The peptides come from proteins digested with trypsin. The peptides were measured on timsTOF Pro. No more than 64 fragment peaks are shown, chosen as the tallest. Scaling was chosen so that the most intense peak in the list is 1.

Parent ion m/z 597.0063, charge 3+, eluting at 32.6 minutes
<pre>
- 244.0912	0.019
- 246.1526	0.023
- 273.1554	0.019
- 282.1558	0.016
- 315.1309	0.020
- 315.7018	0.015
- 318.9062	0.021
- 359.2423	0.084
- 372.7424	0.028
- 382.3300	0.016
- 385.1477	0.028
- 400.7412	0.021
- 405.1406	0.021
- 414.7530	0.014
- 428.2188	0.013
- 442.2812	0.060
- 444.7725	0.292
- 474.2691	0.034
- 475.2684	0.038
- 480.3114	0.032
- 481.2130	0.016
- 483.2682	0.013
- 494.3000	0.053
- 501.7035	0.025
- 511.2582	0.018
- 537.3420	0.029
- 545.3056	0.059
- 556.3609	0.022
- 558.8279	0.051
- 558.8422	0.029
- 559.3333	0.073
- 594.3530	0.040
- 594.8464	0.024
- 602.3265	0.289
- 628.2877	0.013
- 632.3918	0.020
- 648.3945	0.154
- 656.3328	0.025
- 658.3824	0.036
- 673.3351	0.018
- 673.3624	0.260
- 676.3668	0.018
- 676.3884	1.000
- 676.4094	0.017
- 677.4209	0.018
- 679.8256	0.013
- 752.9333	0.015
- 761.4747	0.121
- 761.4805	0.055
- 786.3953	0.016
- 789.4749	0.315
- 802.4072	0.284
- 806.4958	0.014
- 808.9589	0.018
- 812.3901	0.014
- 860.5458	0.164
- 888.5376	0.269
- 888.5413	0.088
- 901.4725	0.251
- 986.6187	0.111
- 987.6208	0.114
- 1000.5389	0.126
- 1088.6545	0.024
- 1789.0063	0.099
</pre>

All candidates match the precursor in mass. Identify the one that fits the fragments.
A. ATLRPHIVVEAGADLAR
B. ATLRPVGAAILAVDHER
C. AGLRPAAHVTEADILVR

Option A, ATLRPHIVVEAGADLAR.

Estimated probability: 99%
Annotated peaks: 244.0912 [internal GAD]; 246.1526 [y2]; 273.1554 [y5²⁺]; 315.1309 [internal AGAD]; 359.2423 [y3]; 442.2812 [b4]; 444.7725 [b8²⁺]; 474.2691 [y4]; 494.3000 [b9²⁺]; 545.3056 [y5]; 558.8279 [b10²⁺]; 594.3530 [b11²⁺]; 602.3265 [y6]; 648.3945 [a6]; 656.3328 [y7-NH3]; 658.3824 [b13²⁺]; 673.3624 [y7]; 676.3884 [b6]; 761.4805 [a7]; 789.4749 [b7]; 802.4072 [y8]; 808.9589 [y15²⁺]; 860.5458 [a8]; 888.5413 [b8]; 901.4725 [y9]; 987.6208 [b9]; 1000.5389 [y10]; 1789.0063 [prec]